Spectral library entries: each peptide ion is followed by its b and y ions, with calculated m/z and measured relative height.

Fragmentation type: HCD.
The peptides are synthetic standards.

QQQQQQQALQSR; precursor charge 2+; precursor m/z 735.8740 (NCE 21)
#1 175.119|22 "y1"
#2 257.124|50 "b2"
#3 262.151|85 "y2"
#4 385.183|30 "b3"
#5 390.210|100 "y3"
#6 503.294|59 "y4"
#7 513.242|16 "b4"
#8 543.786|11 "y9(2+)"
#9 574.331|56 "y5"
#10 607.815|23 "y10(2+)"
#11 641.300|11 "b5"
#12 702.389|57 "y6"
#13 769.359|15 "b6"
#14 830.448|61 "y7"
#15 958.506|44 "y8"
#16 968.454|11 "b8"
#17 1081.538|18 "b9"
#18 1086.565|24 "y9"
#19 1214.624|30 "y10"

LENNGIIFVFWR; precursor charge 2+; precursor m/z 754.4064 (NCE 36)
#1 175.119|38 "y1"
#2 361.198|11 "y2"
#3 508.267|17 "y3"
#4 607.335|15 "y4"
#5 754.404|87 "y5"
#6 754.409|87 "b7"
#7 867.488|100 "y6"
#8 980.572|12 "y7"
#9 1037.593|29 "y8"
#10 1151.636|17 "y9"
#11 1265.679|12 "y10"

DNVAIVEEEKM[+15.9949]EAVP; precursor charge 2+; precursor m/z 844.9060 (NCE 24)
#1 116.071|30 "y1"
#2 215.139|17 "y2"
#3 230.077|9 "b2"
#4 329.146|12 "b3"
#5 400.183|24 "b4"
#6 513.267|20 "b5"
#7 612.335|17 "b6"
#8 637.800|22 "b11(2+)"
#9 702.322|100 "b12(2+)"
#10 737.840|95 "b13(2+)"
#11 787.374|17 "b14(2+)"
#12 787.393|17 "y14(2+)"
#13 1474.673|15 "b13"

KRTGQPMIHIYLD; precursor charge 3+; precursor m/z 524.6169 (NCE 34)
#1 134.045|26 "y1"
#2 247.129|14 "y2"
#3 334.696|3 "b6(2+)"
#4 400.216|6 "b7(2+)"
#5 410.192|2 "y3"
#6 456.758|10 "b8(2+)"
#7 525.287|100 "b9(2+)"
#8 571.331|11 "b5"
#9 581.829|41 "b10(2+)"
#10 663.361|22 "b11(2+)"
#11 719.903|3 "b12(2+)"
#12 722.374|3 "y12(2+)"
#13 799.424|4 "b7"
#14 912.508|10 "b8"
#15 1049.567|2 "b9"

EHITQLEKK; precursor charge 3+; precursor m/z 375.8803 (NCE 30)
#1 138.108|7 "y2(2+)"
#2 147.113|67 "y1"
#3 259.171|6 "y4(2+)"
#4 267.109|100 "b2"
#5 275.208|76 "y2"
#6 373.724|11 "y6(2+)"
#7 380.193|51 "b3"
#8 404.250|41 "y3"
#9 430.266|6 "y7(2+)"
#10 481.241|35 "b4"
#11 490.264|10 "b8(2+)"
#12 498.795|8 "y8(2+)"
#13 517.334|64 "y4"
#14 609.299|10 "b5"
#15 645.393|7 "y5"
#16 746.441|18 "y6"

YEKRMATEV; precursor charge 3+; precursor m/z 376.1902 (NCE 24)
#1 118.086|70 "y1"
#2 293.113|32 "b2"
#3 390.197|8 "b6(2+)"
#4 440.721|52 "b7(2+)"
#5 505.242|100 "b8(2+)"
#6 779.387|11 "b6"